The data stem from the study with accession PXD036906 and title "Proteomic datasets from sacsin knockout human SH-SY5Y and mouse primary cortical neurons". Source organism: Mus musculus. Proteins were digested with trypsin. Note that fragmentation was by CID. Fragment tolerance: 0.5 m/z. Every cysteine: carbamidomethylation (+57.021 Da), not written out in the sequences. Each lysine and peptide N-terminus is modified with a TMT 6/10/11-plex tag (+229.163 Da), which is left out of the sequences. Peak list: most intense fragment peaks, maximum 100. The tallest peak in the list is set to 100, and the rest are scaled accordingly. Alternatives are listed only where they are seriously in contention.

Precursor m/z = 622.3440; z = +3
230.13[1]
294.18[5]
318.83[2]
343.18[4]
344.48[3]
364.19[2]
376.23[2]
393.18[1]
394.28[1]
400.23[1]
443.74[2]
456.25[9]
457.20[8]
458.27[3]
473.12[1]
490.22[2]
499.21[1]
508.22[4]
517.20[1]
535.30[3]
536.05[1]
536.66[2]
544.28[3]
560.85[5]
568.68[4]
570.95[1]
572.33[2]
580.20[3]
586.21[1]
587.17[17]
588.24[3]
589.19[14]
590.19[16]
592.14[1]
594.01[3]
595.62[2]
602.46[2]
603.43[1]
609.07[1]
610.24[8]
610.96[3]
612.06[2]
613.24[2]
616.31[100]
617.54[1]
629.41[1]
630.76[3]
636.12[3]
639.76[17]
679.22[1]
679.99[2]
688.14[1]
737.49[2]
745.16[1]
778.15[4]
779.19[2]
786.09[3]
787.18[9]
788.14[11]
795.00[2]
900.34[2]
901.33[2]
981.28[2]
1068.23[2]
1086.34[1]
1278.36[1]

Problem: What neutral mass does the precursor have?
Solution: 1864.010 Da, calculated as (m/z − 1.00728) × 3.

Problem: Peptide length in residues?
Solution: The peptide has 15 residues.

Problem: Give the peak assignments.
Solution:
y1+ +K: 376.23
y3+ +PN: 587.17
y3++: 294.18
y9++: 544.28
b10++: 560.85
b11++ +G: 589.19
b12++ +T: 639.76
y9-H2O++: 535.30
b3-NH3+: 456.25
b4-H2O+: 602.46
prec-H2O+++: 616.31
y3+ 13C: 588.24
b4-H2O+ 13C: 603.43

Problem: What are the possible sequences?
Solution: {"GSVFSAPSASGTPNK": "99%"}

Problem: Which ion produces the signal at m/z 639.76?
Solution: m/z 639.76, ion b12++, the first 12 residues (GSVFSAPSASGT), charge 2+.